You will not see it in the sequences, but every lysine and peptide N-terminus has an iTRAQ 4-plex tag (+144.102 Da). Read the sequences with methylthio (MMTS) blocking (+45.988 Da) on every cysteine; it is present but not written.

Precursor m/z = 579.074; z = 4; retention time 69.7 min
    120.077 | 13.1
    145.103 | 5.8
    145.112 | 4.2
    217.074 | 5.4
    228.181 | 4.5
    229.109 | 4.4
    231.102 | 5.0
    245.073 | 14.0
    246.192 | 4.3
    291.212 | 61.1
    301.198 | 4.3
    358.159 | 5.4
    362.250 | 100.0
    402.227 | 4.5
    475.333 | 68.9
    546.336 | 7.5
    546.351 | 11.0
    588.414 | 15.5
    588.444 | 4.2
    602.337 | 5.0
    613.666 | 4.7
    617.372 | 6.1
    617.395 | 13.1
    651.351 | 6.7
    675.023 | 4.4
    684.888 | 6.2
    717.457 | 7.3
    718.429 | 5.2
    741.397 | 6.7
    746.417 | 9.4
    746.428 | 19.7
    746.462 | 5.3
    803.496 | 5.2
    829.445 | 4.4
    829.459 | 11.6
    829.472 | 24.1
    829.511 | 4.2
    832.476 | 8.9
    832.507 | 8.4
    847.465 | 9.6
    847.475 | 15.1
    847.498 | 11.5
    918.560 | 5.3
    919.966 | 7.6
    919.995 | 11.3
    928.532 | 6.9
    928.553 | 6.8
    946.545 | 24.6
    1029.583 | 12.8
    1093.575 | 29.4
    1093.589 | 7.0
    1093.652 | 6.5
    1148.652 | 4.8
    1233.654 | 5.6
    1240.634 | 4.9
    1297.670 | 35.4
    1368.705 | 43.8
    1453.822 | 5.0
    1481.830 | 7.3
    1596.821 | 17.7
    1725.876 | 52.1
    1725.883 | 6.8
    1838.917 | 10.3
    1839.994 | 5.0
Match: KEAETVM(ox)FGAIDELLAK
Assignment confidence: 99%
Alternatives: none found
Modified residues: oxidation on M7
Backbone bonds with an ion: 15 of 16
Observed mass: 2312.267 Da
Stretches of unproven order: K1-E2
Fragment assignments: y1 291.212, y2 362.250, y3 475.333, y4 588.414, y5 717.457, y6 832.476, b2 546.351, b3 617.395, b4 746.428, b5 847.475, b6 946.545, b7 1093.575, b8 1240.634, b9 1297.670, b10 1368.705, b11²⁺ 741.397, b12 1596.821, b13 1725.876, b14 1838.917, b14²⁺ 919.966, y7-NH3 928.553, y10-NH3²⁺ 602.337, b5-H2O 829.459, b6-H2O 928.532, b7-CH4SO 1029.583, a4 718.429, int IDE 358.159

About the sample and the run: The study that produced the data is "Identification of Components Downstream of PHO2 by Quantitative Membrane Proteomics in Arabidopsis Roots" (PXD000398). This sample is of Arabidopsis thaliana origin. Recorded for this sample: material: root; fraction: SCX fraction 48. For digestion, trypsin was used. Measured on TripleTOF 5600.